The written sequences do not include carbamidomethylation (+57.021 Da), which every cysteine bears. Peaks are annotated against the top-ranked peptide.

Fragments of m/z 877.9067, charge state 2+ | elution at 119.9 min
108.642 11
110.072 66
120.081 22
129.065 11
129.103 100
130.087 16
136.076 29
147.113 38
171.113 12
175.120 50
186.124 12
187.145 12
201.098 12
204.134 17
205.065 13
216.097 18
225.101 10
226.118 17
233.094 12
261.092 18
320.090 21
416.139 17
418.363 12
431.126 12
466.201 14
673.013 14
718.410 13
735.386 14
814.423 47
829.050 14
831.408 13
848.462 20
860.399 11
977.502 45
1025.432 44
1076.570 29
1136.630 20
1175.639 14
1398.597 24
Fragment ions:
  129.103 y1-H2O+
  130.087 y1-NH3+
  136.076 imm Y
  147.113 y1+
  186.124 y2-H2O+
  204.134 y2+
  233.094 a2+
  261.092 b2+
  320.090 internal M[+15.9949]GD
  735.386 y6+
  848.462 y7+
  977.502 y8+
  1076.570 y9+
  1175.639 y10+
Best candidate: MEM[+15.9949]GDVVELRPYDGK
Reliability: near certain, 98%
Precursor mass error: -1.5 ppm
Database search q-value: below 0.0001
Protein match: Aconitate hydratase B (acnB, A0A0H3LKS2)
Location: 303-317
Organism: Bordetella bronchiseptica
Observed mass: 1753.799 Da

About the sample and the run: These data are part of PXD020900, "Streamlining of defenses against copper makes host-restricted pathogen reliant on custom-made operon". Organism(s): Bordetella bronchiseptica. Sample details: material: cells; medium: Stainer-Scholte medium. The digest was prepared with trypsin. The spectra were recorded on Q Exactive.